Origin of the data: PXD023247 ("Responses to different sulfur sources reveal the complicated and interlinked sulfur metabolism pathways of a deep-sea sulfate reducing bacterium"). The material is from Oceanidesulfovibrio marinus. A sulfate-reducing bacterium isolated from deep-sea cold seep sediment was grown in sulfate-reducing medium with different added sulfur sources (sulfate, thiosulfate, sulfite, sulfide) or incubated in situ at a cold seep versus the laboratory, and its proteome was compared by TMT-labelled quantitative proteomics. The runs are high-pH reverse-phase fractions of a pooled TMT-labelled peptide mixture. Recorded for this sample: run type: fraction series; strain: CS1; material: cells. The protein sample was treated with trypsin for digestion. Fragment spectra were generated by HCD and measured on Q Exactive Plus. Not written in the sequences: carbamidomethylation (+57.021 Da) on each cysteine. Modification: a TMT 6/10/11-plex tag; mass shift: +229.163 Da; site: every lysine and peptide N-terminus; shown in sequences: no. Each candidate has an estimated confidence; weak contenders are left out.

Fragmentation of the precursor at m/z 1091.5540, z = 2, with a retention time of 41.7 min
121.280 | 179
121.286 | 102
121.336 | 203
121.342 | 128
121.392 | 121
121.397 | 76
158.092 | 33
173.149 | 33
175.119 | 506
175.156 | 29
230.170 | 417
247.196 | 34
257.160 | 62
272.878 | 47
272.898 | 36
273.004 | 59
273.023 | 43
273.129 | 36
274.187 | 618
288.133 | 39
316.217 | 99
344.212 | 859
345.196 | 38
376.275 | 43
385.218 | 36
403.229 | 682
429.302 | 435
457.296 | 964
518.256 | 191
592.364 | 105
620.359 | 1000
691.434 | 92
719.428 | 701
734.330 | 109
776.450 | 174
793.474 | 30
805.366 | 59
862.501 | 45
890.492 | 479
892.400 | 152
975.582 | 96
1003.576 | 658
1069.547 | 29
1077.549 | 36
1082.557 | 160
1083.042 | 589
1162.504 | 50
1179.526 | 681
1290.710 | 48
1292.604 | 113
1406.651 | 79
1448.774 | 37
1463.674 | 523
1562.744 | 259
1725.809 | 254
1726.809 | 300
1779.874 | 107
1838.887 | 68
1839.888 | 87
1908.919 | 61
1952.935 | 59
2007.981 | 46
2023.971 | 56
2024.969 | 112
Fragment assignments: {"175.119": "y1", "274.187": "y2", "403.229": "y3", "518.256": "y4", "734.330": "y6", "805.366": "y7", "892.400": "y8", "1179.526": "y10", "1292.604": "y11", "1406.651": "y12", "1463.674": "y13", "1562.744": "y14", "1725.809": "y15", "1838.887": "y16", "344.212": "b1", "457.296": "b2", "620.359": "b3", "719.428": "b4", "776.450": "b5", "890.492": "b6", "1003.576": "b7", "1290.710": "b9", "1448.774": "b11", "1779.874": "b14", "1908.919": "b15", "2007.981": "b16", "158.092": "y1-NH3", "257.160": "y2-NH3", "385.218": "y3-H2O", "1162.504": "y10-NH3", "316.217": "a1", "429.302": "a2", "592.364": "a3", "691.434": "a4", "862.501": "a6", "975.582": "a7", "1083.042": "parent-NH3^2+", "288.133": "internal PW[+3.9949]", "230.170": "cleaved tag", "1726.809": "y15 iso1", "1839.888": "y16 iso1"}
Suggested sequence: NIYVGNLPW[+3.9949]SASEDEVR (confidence 90%)
Mods: oxidation to kynurenine on W9
Precursor mass error: +1.3 ppm
Intensity explained: 88%
Backbone bonds with an ion: 14 of 16
Species: Oceanidesulfovibrio marinus
Observed mass: 2181.093 Da